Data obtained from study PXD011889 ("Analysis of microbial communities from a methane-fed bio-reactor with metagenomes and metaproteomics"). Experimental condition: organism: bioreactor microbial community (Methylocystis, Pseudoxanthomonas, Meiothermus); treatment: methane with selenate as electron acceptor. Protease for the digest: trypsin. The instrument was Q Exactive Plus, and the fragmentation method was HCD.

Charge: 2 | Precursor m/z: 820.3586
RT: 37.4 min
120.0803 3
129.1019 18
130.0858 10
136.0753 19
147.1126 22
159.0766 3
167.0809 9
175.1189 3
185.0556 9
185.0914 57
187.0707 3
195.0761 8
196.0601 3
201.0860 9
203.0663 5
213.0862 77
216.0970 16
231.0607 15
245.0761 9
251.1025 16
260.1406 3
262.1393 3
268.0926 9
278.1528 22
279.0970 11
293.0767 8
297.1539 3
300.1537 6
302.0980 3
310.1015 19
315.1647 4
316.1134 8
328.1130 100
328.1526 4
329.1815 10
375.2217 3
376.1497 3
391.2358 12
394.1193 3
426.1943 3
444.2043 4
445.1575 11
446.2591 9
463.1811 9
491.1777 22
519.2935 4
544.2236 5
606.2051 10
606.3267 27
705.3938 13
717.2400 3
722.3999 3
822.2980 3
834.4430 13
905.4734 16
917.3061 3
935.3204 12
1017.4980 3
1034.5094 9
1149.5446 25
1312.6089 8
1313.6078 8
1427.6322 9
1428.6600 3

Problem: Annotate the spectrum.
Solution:
y1	147.1126
y2	278.1528
y3	391.2358
y4	519.2935
y5	606.3267
y6	705.3938
y7	834.4430
y8	905.4734
y9	1034.5094
y10	1149.5446
y11	1312.6089
y12	1427.6322
b2	213.0862
b3	328.1130
b4	491.1777
b5	606.2051
b8	935.3204
y1-H2O	129.1019
y1-NH3	130.0858
y2-H2O	260.1406
y9-NH3	1017.4980
b2-H2O	195.0761
b3-H2O	310.1015
b6-H2O	717.2400
b8-H2O	917.3061
a2	185.0914
a4	463.1811
internal-EA	201.0860
internal-SQ	216.0970
internal-DE	245.0761
internal-DY-CO	251.1025
internal-DY	279.0970
internal-VSQ-H2O	297.1539
internal-AEV	300.1537
internal-VSQ	315.1647
internal-DEA	316.1134
internal-SQI	329.1815
internal-PDY	376.1497
internal-EVSQ	444.2043
internal-DEAE	445.1575
Imm-Y	136.0753
y11 13C	1313.6078

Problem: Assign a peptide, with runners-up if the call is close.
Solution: DPDYDEAEVSQIMK
Match confidence: confident

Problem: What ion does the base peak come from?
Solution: m/z 328.1130 is assigned as b3, that is, the first 3 residues (DPD), charge 1+.

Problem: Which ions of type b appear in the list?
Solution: b2, b3, b4, b5 and b8.